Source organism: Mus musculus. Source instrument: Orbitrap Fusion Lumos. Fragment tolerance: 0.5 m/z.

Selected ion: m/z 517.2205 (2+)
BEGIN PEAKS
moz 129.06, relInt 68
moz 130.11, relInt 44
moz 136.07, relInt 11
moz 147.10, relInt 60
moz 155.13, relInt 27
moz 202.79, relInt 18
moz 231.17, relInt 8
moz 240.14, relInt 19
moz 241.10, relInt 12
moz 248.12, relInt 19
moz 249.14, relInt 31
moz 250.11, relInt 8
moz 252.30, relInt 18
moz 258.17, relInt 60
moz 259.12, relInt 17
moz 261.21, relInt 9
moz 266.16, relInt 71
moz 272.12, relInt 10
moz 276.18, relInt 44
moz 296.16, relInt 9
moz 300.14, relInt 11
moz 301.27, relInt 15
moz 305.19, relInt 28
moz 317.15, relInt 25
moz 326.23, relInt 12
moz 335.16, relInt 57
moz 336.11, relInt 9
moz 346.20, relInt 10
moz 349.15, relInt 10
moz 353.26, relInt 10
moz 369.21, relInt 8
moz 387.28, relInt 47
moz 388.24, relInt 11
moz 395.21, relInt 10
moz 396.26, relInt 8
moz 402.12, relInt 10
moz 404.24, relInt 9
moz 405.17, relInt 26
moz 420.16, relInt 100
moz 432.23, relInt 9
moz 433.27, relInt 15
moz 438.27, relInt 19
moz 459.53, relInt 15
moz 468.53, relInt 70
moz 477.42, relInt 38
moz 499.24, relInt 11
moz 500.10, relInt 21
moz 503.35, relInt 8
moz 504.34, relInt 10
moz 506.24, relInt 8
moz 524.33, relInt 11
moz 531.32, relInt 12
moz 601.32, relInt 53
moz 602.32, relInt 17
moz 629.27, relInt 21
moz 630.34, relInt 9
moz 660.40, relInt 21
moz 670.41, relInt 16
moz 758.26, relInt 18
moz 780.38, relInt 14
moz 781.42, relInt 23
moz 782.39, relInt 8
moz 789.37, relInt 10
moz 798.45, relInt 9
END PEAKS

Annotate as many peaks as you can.
147.10 is y1 +K; 276.18 is y2 +E; 404.24 is y3 +Q; 503.35 is y4 +V; 252.30 is y4^2; 670.41 is y5 +S(ph); 531.32 is b4; 266.16 is b4^2; 758.26 is b6 +VQ; 129.06 is y1-H2O; 335.16 is y6-H3PO4^2; 249.14 is b2-H2O; 346.20 is b3-H2O; 433.27 is b4-H3PO4; 660.40 is b6-H3PO4; 789.37 is b7-H3PO4; 468.53 is prec-H3PO4^2

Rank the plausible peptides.
EHPS(ph)VQEK
Posterior probability: 99%
Could also be: none found

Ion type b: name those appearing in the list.
b4 and b6.

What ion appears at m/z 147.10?
m/z 147.10 is y1: the last residue (K), charge 1+.

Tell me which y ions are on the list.
y1, y2, y3, y4 and y5.